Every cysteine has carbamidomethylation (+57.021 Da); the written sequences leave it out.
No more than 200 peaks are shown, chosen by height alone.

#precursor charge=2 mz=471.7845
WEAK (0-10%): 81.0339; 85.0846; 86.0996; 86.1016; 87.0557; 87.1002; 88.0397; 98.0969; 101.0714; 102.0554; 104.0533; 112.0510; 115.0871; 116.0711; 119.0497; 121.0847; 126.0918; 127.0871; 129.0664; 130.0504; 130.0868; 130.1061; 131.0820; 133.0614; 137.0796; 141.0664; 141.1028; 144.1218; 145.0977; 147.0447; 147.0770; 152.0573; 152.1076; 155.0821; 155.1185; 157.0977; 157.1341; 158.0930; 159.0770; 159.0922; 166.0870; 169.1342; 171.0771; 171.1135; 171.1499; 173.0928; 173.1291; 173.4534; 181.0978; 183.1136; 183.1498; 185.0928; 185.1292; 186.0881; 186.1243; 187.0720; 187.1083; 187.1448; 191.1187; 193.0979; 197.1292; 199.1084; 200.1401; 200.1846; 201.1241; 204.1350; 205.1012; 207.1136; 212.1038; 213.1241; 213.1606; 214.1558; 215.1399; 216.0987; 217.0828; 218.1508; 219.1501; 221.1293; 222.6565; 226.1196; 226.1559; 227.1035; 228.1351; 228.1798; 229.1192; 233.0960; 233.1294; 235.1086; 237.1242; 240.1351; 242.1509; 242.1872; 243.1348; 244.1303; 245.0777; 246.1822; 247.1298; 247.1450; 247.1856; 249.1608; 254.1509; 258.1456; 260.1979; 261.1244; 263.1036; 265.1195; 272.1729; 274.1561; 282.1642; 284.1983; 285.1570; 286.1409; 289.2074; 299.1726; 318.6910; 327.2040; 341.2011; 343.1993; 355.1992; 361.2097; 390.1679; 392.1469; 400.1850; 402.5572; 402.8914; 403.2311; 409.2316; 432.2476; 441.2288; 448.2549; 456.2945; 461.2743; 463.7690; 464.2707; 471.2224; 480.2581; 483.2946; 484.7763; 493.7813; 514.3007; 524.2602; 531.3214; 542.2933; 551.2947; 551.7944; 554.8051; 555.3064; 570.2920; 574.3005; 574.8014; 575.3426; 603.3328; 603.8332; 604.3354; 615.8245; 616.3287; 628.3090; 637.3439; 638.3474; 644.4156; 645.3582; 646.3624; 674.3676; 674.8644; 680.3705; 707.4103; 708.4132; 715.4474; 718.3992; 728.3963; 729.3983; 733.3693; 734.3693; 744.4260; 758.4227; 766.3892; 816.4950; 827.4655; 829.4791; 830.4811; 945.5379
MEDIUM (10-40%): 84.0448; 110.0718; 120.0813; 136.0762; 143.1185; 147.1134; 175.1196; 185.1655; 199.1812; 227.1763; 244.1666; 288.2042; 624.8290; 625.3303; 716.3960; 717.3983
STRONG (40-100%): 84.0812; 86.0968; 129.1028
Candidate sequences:
1. LLANVADVK (confident)
PTMs: none | Elemental formula: C42H75N11O13 | Calculated monoisotopic mass: 941.5546 Da | Precursor error: -0.1 ppm | Explained intensity: 36% | Cleavages seen: 8 of 8 | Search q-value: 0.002 | Precursor neutral mass: 941.554 Da
Explained peaks: 84.0812: imm. K-NH3, 85.0846: imm. K-NH3 iso1, 86.0968: imm. L/I, 87.0557: imm. N, 88.0397: imm. D, 129.1028: y1-H2O, 130.0868: y1-NH3, 130.1061: y1-H2O iso1, 147.1134: y1, 199.1812: a2, 200.1846: a2 iso1, 227.1763: b2, 228.1798: b2 iso1, 246.1822: y2, 247.1856: y2 iso1, 285.1570: int(ANV), 286.1409: int(VAD), 299.1726: int(LAN), 343.1993: y3-H2O, 361.2097: y3, 400.1850: int(NVAD), 432.2476: y4, 531.3214: y5, 645.3582: y6, 646.3624: y6 iso1, 680.3705: b7-NH3, 716.3960: y7, 717.3983: y7 iso1, 718.3992: y7 iso2, 829.4791: y8, 830.4811: y8 iso1

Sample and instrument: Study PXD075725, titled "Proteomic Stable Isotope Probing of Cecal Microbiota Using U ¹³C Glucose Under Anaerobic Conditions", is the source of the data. The peptides come from proteins digested with trypsin. Acquisition: HCD on Orbitrap Fusion Lumos.